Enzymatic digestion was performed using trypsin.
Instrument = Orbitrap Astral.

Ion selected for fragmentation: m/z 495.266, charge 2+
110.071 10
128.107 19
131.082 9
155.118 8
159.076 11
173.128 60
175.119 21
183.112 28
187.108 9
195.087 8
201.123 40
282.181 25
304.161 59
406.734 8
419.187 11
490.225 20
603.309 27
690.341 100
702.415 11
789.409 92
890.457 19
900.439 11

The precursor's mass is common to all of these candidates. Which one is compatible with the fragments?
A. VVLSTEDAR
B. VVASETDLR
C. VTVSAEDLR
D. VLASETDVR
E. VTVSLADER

VTVSLADER (E). Totals of matched b and y ions: 3 for A, 2 for B, 6 for C, 2 for D and 9 for E.

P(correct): 0.99
Explained peaks:
a2	173.128
y1	175.119
b2-H2O	183.112
int(VS)	187.108
b2	201.123
b3-H2O	282.181
y2	304.161
y3	419.187
y4	490.225
y5	603.309
y6	690.341
y7	789.409
y8	890.457